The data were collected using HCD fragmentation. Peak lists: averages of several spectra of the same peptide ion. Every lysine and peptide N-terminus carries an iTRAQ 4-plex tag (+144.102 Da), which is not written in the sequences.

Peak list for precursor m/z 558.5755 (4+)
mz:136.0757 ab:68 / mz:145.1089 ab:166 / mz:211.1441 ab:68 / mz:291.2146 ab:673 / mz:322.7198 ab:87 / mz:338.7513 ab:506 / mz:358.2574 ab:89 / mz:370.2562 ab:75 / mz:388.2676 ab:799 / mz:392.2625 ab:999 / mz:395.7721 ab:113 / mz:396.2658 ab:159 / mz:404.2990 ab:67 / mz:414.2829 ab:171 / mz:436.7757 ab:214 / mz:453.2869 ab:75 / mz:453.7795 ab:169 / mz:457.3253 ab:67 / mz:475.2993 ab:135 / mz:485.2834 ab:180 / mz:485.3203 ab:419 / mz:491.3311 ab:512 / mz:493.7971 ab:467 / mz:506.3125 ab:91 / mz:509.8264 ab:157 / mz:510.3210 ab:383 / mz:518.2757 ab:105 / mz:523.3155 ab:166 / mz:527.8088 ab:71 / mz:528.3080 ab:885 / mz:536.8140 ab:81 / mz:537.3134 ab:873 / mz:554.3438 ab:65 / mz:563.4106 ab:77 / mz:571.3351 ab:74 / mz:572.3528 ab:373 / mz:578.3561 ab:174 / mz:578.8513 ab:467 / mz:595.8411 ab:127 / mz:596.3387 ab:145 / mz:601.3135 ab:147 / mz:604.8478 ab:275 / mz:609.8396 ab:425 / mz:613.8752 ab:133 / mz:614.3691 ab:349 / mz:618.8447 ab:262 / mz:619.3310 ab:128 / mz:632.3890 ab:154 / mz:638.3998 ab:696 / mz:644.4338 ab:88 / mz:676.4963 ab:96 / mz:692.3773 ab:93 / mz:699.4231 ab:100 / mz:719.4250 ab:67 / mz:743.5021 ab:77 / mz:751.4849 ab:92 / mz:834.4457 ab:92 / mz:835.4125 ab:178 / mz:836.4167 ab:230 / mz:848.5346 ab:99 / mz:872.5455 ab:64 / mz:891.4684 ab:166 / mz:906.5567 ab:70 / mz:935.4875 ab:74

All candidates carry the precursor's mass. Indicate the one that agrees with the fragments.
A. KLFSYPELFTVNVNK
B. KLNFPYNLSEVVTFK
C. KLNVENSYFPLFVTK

C, sequence KLNVENSYFPLFVTK.

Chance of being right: 99%
Interpreted peaks: y2 392.2625, b7-H2O^2 528.3080, b7^2 537.3134, y4 638.3998, y1 291.2146, y3 491.3311, b6^2 493.7971, b8-H2O^2 609.8396, b8^2 618.8447, b5^2 436.7757, b6-NH3^2 485.2834, tag ion 145.1089, y6 848.5346, b9^2 692.3773, y5 751.4849, b3 644.4338, b3^2 322.7198, b4 743.5021, imm Y 136.0757, int. PL 211.1441, b5 872.5455